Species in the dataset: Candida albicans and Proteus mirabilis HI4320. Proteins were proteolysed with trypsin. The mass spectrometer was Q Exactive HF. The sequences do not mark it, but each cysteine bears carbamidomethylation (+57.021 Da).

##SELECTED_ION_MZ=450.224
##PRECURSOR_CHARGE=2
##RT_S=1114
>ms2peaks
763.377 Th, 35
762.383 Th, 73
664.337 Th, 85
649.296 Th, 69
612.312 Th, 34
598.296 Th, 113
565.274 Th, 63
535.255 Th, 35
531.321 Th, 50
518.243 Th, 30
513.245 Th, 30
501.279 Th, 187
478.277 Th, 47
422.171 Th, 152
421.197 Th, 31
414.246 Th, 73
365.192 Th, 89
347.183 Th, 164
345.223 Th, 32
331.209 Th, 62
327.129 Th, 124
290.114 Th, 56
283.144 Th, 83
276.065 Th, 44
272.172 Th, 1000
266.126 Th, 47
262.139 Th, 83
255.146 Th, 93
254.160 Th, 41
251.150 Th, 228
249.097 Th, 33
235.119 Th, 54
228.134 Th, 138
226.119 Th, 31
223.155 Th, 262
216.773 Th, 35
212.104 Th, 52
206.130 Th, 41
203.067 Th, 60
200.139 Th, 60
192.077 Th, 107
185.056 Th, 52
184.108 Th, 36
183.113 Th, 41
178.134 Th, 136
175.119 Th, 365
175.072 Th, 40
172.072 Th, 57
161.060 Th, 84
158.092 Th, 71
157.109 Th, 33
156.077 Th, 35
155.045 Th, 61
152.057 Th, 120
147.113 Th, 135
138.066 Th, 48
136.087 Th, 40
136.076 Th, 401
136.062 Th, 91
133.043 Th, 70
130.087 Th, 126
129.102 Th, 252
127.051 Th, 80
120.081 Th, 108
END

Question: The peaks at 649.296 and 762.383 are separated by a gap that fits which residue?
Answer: Between the peaks lies a gap of 113.087, matching leucine or isoleucine (L/I), for which the residue mass is 113.084.

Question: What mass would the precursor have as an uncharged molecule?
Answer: 898.433 Da, from (m/z − 1.00728) × 2.

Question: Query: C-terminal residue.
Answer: Lysine, i.e. K.

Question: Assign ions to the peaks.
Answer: 223.16 -> a2 | 129.10 -> y1-18 | 251.15 -> b2 | 347.18 -> b3-18 | 422.17 -> y3 | 147.11 -> y1 | 130.09 -> y1-17 | 365.19 -> b3 | 262.14 -> y2 | 762.38 -> y6 | 133.04 -> immonium C(cam) | 649.30 -> y5 | 478.28 -> b4 | 535.26 -> y4

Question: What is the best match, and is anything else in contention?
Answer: {"HLNLCDK": "firm, 99%"}

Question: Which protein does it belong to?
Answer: Chaperone protein ClpB (clpB, B4EUX6, Proteus mirabilis), residues 90 to 96.